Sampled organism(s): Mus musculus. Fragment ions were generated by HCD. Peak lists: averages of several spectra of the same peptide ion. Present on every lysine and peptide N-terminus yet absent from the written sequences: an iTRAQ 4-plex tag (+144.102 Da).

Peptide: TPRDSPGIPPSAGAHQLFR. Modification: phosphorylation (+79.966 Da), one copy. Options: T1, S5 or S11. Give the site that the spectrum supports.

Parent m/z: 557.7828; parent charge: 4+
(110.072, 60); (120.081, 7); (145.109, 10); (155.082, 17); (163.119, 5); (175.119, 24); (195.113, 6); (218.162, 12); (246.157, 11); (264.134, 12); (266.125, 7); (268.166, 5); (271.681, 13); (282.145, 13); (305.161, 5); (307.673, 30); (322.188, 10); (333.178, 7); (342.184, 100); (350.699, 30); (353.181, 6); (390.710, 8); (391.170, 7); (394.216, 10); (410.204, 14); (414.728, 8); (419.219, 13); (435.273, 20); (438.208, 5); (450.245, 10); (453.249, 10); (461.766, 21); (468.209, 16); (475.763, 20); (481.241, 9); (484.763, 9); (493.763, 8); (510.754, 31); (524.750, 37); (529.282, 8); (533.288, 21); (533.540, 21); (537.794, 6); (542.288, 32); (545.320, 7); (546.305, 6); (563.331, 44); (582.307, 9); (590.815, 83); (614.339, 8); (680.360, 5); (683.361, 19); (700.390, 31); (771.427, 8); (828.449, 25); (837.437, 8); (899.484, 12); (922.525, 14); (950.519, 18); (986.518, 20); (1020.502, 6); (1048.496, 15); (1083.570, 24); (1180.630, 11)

The peptide is TPRDS(+79.97)PGIPPSAGAHQLFR, with the modification on S5. The fragment evidence, b1 at 246.157, b4^2+ at 307.673 and b4 at 614.339, agrees with S5 but not with T1. ion(s): y10^2+ at 542.288, y11^2+ at 590.815 and y10 at 1083.570 | fits: S5 | does not fit: S11.

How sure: 99%
Peak identities:
342.18: b5-98^2+
590.82: y11^2+
110.07: imm H
563.33: y4
524.75: b8^2+
542.29: y10^2+
700.39: y5
350.70: y5^2+
307.67: b4^2+
828.45: y7
175.12: y1
1083.57: y10
533.54: p-98^4+ isotope
533.29: p-98^4+
475.76: b8-98^2+
986.52: y9
435.27: y3
683.36: b5-98
950.52: b8-98
155.08: internal PG
468.21: b7^2+
1048.50: b8
410.20: internal PPSAG
282.15: internal PPS
419.22: b7-98^2+
264.13: internal PPS-18
899.48: y8
218.16: a1
1180.63: y11
246.16: b1
145.11: tag ion
322.19: y2
394.22: y11^3+
450.25: y8^2+
481.24: internal PPSAGA
582.31: y11-17^2+
837.44: b7-98
390.71: b6-98^2+
414.73: y7^2+
493.76: y9^2+
771.43: y6
614.34: b4
120.08: imm F
391.17: b5^2+
545.32: y4-18
266.13: internal HQ
353.18: internal PPSA
1020.50: a8
195.11: internal PP
546.31: y4-17
268.17: internal PGI
305.16: y2-17
680.36: b13-98^2+